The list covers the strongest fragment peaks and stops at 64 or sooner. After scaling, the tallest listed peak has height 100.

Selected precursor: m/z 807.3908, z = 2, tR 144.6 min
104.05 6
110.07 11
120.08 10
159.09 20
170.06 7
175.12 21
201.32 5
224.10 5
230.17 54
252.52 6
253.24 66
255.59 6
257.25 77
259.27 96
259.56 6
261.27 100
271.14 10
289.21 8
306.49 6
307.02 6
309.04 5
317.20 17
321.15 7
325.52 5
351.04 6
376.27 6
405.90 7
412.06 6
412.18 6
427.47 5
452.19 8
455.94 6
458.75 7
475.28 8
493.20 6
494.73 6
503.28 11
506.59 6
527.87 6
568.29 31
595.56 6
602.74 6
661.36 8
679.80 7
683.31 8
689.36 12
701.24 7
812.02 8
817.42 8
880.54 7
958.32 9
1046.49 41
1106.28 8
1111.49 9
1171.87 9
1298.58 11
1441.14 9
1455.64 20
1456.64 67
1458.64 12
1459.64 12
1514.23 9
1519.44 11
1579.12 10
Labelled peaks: {"y1": 175.12, "y4": 568.29, "y5": 683.31, "y8": 1111.49, "b1": 317.20, "b2": 503.28, "b3": 689.36, "b4": 817.42, "b6": 1046.49, "y2-NH3": 321.15, "y3-NH3": 452.19, "a1": 289.21, "a2": 475.28, "a3": 661.36, "immonium M": 104.05, "immonium W": 159.09, "whole tag": 230.17}
Suggested sequence: [+229.1629]-SWWQNDVMYR - 99%
Modified residues: a TMT 6/10/11-plex tag on the N-terminus
Elemental formula: C71[13C]4H105N18[15N]O19S
Theoretical neutral mass: 1612.7659 Da
Precursor error: +0.7 ppm
Intensity explained: 27%
Observed mass: 1612.767 Da

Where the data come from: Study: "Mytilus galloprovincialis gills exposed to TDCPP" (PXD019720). The specimen is from Mytilus galloprovincialis. The sample: run type: fraction series; material: gills; mixed conditions: control, solvent control (acetone) and TDCPP 10 µg/L at 7 and 28 days; extract: high pH reversed-phase peptide fraction; fraction: fraction 7. Cleavage enzyme: trypsin. Analysis was carried out on LTQ Orbitrap Elite.